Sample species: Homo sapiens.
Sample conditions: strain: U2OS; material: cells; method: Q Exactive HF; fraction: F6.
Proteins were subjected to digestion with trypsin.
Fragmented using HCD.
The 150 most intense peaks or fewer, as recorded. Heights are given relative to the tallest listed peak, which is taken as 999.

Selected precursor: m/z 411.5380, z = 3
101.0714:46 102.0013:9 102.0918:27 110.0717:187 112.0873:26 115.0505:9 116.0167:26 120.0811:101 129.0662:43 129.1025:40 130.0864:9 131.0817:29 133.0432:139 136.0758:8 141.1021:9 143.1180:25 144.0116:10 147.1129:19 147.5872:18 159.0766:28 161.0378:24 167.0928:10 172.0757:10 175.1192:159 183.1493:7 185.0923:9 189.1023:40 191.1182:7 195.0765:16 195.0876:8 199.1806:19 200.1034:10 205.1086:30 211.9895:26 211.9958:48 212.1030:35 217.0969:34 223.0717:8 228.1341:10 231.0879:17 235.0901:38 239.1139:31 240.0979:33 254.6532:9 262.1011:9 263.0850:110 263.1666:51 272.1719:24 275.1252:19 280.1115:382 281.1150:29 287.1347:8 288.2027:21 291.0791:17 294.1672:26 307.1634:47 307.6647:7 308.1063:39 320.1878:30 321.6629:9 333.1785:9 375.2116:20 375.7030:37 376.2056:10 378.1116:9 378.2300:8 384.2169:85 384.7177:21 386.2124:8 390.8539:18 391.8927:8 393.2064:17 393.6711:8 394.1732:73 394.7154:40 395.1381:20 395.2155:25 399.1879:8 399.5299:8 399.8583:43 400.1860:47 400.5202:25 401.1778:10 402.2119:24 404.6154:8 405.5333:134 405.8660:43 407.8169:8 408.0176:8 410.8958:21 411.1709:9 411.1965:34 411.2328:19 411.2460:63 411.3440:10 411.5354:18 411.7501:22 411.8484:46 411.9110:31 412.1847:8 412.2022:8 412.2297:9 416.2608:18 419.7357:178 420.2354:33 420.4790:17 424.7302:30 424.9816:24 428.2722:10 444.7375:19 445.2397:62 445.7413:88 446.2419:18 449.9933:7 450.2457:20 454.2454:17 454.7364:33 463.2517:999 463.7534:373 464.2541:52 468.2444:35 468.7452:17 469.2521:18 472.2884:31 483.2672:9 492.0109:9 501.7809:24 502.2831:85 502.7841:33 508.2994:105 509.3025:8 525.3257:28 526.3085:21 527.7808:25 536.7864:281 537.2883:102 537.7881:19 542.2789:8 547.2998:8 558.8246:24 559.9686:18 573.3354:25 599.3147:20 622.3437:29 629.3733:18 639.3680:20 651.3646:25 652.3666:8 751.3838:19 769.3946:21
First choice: C[Carbamidomethyl]FSAQNPPRR - very high, 99%
Calculated monoisotopic mass: 1231.5880 Da
Intensity explained: 60%
Source protein: Structure-specific endonuclease subunit EME1 (EME1, Q96AY2)
Protein positions: 369-378
Stretches of unproven order: P8-R9
Assignments:
m/z 175.1192: y1
m/z 428.2722: y3
m/z 525.3257: y4
m/z 263.1666: y4^2+
m/z 639.3680: y5
m/z 320.1878: y5^2+
m/z 384.2169: y6^2+
m/z 419.7357: y7^2+
m/z 463.2517: y8^2+
m/z 536.7864: y9^2+
m/z 308.1063: b2
m/z 395.1381: b3
m/z 508.2994: y4-17
m/z 254.6532: y4-17^2+
m/z 622.3437: y5-17
m/z 375.7030: y6-17^2+
m/z 454.2454: y8-18^2+
m/z 454.7364: y8-17^2+
m/z 527.7808: y9-18^2+
m/z 133.0432: a1
m/z 280.1115: a2
m/z 405.5333: p-18^3+
m/z 411.5354: p^3+
m/z 131.0817: int. SA-28
m/z 159.0766: int. SA
m/z 200.1034: int. AQ
m/z 212.1030: int. NP
m/z 287.1347: int. SAQ
m/z 401.1778: int. SAQN
m/z 411.1965: int. AQNP
m/z 101.0714: Imm-Q
m/z 112.0873: Imm-R-17
m/z 120.0811: Imm-F
m/z 281.1150: a2 13C
m/z 376.2056: y6-17^2+ 13C
m/z 384.7177: y6^2+ 13C
m/z 405.8660: p-18^3+ 13C
m/z 420.2354: y7^2+ 13C
m/z 463.7534: y8^2+ 13C
m/z 464.2541: y8^2+ 13C2
m/z 509.3025: y4-17 13C
m/z 537.2883: y9^2+ 13C
m/z 537.7881: y9^2+ 13C2